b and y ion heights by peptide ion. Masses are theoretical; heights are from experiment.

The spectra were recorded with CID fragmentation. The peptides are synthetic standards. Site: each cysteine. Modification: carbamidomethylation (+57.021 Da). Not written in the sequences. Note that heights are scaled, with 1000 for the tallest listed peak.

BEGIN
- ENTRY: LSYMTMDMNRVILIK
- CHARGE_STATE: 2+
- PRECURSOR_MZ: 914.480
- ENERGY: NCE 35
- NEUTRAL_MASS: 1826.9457
> 260.197;53 y2
> 364.187;67 b3
> 373.281;307 y3
> 428.292;27 y7++
> 486.365;133 y4
> 493.813;40 y8++
> 495.227;40 b4
> 551.326;27 y9++
> 585.433;133 y5
> 596.275;133 b5
> 622.267;520 b10++
> 667.370;173 y11++
> 671.801;440 b11++
> 727.315;133 b6
> 728.343;653 b12++
> 732.890;147 y12++
> 741.535;173 y6
> 784.885;413 b13++
> 814.422;453 y13++
> 841.427;160 b14++
> 842.342;413 b7
> 855.577;173 y7
> 857.938;267 y14++
> 973.383;67 b8
> 986.618;693 y8
> 1087.426;53 b9
> 1101.645;307 y9
> 1232.685;227 y10
> 1243.527;200 b10
> 1333.733;280 y11
> 1342.595;493 b11
> 1455.679;1000 b12
> 1464.774;40 y12
> 1568.763;947 b13
> 1627.837;27 y13
> 1681.847;520 b14
END

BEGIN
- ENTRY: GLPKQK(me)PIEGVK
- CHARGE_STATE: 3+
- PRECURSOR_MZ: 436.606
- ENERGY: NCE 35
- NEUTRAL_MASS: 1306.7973
> 147.113;11 y1
> 171.113;34 b2
> 303.203;34 y3
> 321.695;22 y6++
> 392.750;11 y7++
> 456.779;45 y8++
> 503.308;34 b9++
> 520.827;56 y9++
> 524.319;22 b5
> 531.819;34 b10++
> 569.353;1000 y10++
> 581.353;67 b11++
> 642.382;34 y6
END

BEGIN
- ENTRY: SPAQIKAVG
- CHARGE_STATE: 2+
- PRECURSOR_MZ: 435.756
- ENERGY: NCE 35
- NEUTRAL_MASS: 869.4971
> 175.108;50 y2
> 185.092;80 b2
> 246.145;20 y3
> 256.129;70 b3
> 308.195;20 y6++
> 313.187;20 b6++
> 343.713;110 y7++
> 348.706;110 b7++
> 374.240;120 y4
> 384.188;1000 b4
> 392.240;260 y8++
> 398.240;690 b8++
> 487.324;230 y5
> 497.272;140 b5
> 615.382;120 y6
> 625.367;100 b6
> 686.420;180 y7
> 696.404;290 b7
> 795.472;30 b8
END

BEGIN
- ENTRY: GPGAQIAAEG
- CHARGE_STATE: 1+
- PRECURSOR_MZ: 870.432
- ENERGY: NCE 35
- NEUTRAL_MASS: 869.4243
> 283.140;20 b4
> 411.199;80 b5
> 524.283;210 b6
> 588.299;40 y6
> 595.320;290 b7
> 666.357;510 b8
> 795.400;1000 b9
> 813.410;10 y9
END

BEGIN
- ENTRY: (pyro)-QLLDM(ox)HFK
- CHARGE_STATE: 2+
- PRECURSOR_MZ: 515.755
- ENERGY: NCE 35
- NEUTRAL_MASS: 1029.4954
> 147.113;40 y1
> 225.123;30 b2
> 289.641;110 y4++
> 294.181;700 y2
> 338.207;240 b3
> 347.155;310 y5++
> 369.168;50 b6++
> 403.697;940 y6++
> 431.240;380 y3
> 442.702;60 b7++
> 453.234;370 b4
> 460.239;60 y7++
> 578.276;890 y4
> 600.270;100 b5
> 693.302;1000 y5
> 737.329;430 b6
> 806.387;120 y6
> 884.397;430 b7
END

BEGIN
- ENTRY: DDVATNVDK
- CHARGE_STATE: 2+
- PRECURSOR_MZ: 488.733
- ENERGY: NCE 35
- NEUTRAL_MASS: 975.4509
> 147.113;10 y1
> 231.061;170 b2
> 262.140;50 y2
> 330.130;390 b3
> 361.208;20 y3
> 373.706;70 y7++
> 401.167;200 b4
> 431.219;20 y8++
> 475.251;80 y4
> 502.214;40 b5
> 576.299;350 y5
> 616.257;10 b6
> 647.336;1000 y6
> 715.326;40 b7
> 746.404;330 y7
> 830.353;50 b8
END

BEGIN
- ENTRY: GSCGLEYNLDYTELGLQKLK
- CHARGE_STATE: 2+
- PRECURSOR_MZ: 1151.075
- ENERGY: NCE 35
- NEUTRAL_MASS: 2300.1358
> 388.292;40 y3
> 475.197;40 b5
> 516.350;60 y4
> 604.240;70 b6
> 629.434;60 y5
> 654.364;20 y11++
> 686.456;350 y6
> 767.303;100 b7
> 767.927;30 y13++
> 799.540;310 y7
> 849.459;110 y14++
> 881.346;60 b8
> 913.980;190 y15++
> 928.583;200 y8
> 970.522;100 y16++
> 994.430;140 b9
> 999.033;230 y17++
> 1029.630;440 y9
> 1078.022;60 b19++
> 1079.048;260 y18++
> 1109.457;270 b10
> 1122.564;40 y19++
> 1192.694;1000 y10
> 1272.520;80 b11
> 1307.721;730 y11
> 1373.568;40 b12
> 1420.805;420 y12
> 1502.610;60 b13
> 1534.848;630 y13
> 1615.694;70 b14
> 1672.716;20 b15
> 1697.911;560 y14
> 1785.800;30 b16
> 1826.953;200 y15
> 1913.859;50 b17
> 1940.037;10 y16
> 1997.059;20 y17
END

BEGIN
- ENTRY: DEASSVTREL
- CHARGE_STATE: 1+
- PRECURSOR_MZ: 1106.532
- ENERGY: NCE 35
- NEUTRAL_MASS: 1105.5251
> 617.362;10 y5
> 704.394;20 y6
> 791.426;20 y7
> 846.395;80 b8
> 862.463;470 y8
> 975.438;110 b9
> 991.505;1000 y9
END

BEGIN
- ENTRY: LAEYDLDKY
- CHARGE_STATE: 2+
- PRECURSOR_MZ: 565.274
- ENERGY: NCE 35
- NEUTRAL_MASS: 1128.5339
> 182.081;210 y1
> 185.128;290 b2
> 310.176;160 y2
> 314.171;180 b3
> 408.692;30 y6++
> 425.203;210 y3
> 473.214;80 y7++
> 474.737;180 b8++
> 477.234;110 b4
> 508.732;40 y8++
> 538.287;210 y4
> 592.261;130 b5
> 653.314;310 y5
> 705.345;130 b6
> 816.377;560 y6
> 820.372;260 b7
> 945.420;1000 y7
> 948.467;620 b8
> 1016.457;190 y8
END

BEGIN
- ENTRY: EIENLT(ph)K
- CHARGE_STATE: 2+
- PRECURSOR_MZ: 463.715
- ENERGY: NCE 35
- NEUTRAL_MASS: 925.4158
> 147.113;100 y1
> 243.134;80 b2
> 278.131;20 y4++
> 328.127;600 y2
> 342.652;470 y5++
> 372.177;60 b3
> 399.194;100 y6++
> 441.211;710 y3
> 486.219;20 b4
> 555.254;1000 y4
> 599.304;120 b5
> 684.296;450 y5
> 780.318;40 b6
> 797.380;50 y6
END

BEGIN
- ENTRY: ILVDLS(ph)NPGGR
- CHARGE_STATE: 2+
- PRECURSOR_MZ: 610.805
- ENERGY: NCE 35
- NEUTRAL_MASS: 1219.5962
> 175.119;20 y1
> 227.175;490 b2
> 232.140;60 y2
> 289.162;60 y3
> 326.244;180 b3
> 334.132;20 y6++
> 386.215;660 y4
> 390.674;30 y7++
> 441.271;260 b4
> 448.187;30 y8++
> 497.721;1000 y9++
> 500.258;400 y5
> 554.355;460 b5
> 667.256;430 y6
> 721.353;30 b6
> 780.340;180 y7
> 835.396;140 b7
> 895.367;790 y8
> 932.449;30 b8
> 989.470;30 b9
> 994.435;740 y9
> 1046.492;70 b10
> 1107.519;20 y10
END

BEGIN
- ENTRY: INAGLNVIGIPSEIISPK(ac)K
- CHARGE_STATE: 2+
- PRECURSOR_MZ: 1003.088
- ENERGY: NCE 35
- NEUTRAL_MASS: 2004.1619
> 356.193;20 b4
> 414.271;60 y3
> 469.277;10 b5
> 501.303;70 y4
> 583.320;10 b6
> 605.856;10 y11++
> 614.387;40 y5
> 682.388;120 b7
> 727.471;20 y6
> 768.953;10 y14++
> 795.472;80 b8
> 852.494;60 b9
> 854.006;40 y16++
> 856.514;30 y7
> 889.525;40 y17++
> 930.035;30 b18++
> 943.546;20 y8
> 946.546;20 y18++
> 965.578;360 b10
> 1040.599;1000 y9
> 1153.683;80 y10
> 1210.704;530 y11
> 1323.788;270 y12
> 1391.789;30 b14
> 1422.857;60 y13
> 1504.873;80 b15
> 1536.900;90 y14
> 1591.905;50 b16
> 1859.064;20 b18
END